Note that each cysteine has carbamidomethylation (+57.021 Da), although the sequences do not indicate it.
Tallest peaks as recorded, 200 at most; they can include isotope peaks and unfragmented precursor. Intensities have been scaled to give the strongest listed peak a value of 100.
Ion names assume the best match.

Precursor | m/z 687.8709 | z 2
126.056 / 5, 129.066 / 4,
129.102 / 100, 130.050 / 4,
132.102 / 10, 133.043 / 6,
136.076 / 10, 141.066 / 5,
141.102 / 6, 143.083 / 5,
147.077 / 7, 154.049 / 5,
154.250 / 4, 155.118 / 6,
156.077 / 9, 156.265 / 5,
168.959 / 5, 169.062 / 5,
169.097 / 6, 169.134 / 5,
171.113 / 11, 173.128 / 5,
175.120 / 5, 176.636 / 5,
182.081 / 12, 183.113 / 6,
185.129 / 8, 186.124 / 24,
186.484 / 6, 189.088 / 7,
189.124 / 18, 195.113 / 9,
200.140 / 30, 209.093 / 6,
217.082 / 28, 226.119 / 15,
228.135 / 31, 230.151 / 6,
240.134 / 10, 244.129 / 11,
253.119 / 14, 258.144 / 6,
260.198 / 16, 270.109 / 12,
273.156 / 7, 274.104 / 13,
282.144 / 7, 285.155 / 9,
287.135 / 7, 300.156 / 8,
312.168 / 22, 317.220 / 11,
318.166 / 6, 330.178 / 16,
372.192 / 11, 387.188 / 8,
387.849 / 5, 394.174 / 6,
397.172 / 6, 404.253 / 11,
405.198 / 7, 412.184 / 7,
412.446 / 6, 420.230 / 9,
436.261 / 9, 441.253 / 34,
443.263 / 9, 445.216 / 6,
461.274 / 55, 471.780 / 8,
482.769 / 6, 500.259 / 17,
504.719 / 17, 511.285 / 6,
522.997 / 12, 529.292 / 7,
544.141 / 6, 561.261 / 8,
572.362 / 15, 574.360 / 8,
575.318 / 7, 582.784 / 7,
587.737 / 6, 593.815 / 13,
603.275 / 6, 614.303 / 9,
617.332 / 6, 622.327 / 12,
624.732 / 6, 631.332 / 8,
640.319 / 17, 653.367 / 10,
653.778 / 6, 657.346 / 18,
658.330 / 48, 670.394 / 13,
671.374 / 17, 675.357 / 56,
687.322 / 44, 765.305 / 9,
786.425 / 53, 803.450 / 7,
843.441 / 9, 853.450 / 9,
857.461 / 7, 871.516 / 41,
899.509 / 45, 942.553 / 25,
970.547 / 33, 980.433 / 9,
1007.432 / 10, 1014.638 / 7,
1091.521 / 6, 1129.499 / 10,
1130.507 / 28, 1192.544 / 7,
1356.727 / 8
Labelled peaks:
786.425,b7
658.330,b6
899.509,b8
871.516,a8
441.253,b8-H2O++
970.547,b9
942.553,a9
189.124,y2
640.319,b6-H2O
500.259,b4
274.104,SEG internal
593.815,b11++
622.327,b12++
171.113,y2-H2O
132.102,y1
300.156,y3-H2O
387.188,y4-H2O
287.135,TQG internal
405.198,y4
529.292,b10++
318.166,y3
Leading candidate: NRTQGTKIASEGL (confidence 0.99)
Mods: none | Formula: C56H99N19O21 | Theoretical neutral mass: 1373.7263 Da | Intensity explained: 28% | Backbone bonds with an ion: 8 of 12 | Protein: Small ribosomal subunit protein eS1 (rps-3A, P48154) | Protein's organism: Caenorhabditis elegans | Cleavage: one end was not made by the enzyme | Stretches of unproven order: N1-Q4, G5-T6

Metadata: Species of origin: Caenorhabditis elegans. Conditions of this sample: strain: syp-4::ha(ie29); gfp::cosa-1(meIs8); genotype: HA-tagged SYP-4, GFP-tagged COSA-1; material: meiotic nuclei from germline; time: young adult (48 hours after L1); medium: peptone-enriched nematode growth medium with E. coli OP50; treatment: bait: anti-HA antibody (SYP-4::HA); extract: anti-HA immunoprecipitation, in-gel digestion. The protease used was chymotrypsin.